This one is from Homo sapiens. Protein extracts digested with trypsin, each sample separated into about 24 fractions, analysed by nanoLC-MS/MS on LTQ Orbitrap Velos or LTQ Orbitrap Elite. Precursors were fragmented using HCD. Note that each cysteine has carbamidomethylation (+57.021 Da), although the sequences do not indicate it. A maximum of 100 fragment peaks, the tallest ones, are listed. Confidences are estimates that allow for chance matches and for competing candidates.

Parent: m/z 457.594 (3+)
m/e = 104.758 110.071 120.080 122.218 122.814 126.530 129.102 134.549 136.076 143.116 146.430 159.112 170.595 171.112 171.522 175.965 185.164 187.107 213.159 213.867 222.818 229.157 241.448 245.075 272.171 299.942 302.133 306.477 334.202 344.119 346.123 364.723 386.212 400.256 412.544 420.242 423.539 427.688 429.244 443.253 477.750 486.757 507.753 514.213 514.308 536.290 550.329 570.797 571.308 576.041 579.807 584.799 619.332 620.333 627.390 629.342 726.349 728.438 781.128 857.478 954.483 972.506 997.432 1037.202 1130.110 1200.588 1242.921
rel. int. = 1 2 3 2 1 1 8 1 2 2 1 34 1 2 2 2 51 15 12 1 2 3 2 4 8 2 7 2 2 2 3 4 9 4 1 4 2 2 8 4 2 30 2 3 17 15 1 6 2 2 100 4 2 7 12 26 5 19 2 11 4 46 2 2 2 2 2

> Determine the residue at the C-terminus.
Arginine, written R.

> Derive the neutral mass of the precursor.
Taking the proton mass 1.00728 off the m/z and then multiplying by 3 gives 1369.760 Da.

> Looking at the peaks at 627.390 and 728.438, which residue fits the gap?
gap=101.048; residue=threonine (T); residue mass=101.048

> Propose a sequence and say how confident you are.
IVSVDETIKNPR (prob. 99%)

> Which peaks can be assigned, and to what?
mz,ion
272.17,y2
386.21,y3
514.31,y4
627.39,y5
728.44,y6
364.72,y6^2
429.24,y7^2
972.51,y8
486.76,y8^2
536.29,y9^2
579.81,y10^2
629.34,y11^2
213.16,b2
420.24,y7-H2O^2
477.75,y8-H2O^2
570.80,y10-H2O^2
620.33,y11-H2O^2
185.16,a2
159.11,int(VS-CO)
187.11,int(VS)
245.08,int(DE)
302.13,int(SVD)
346.12,int(DET)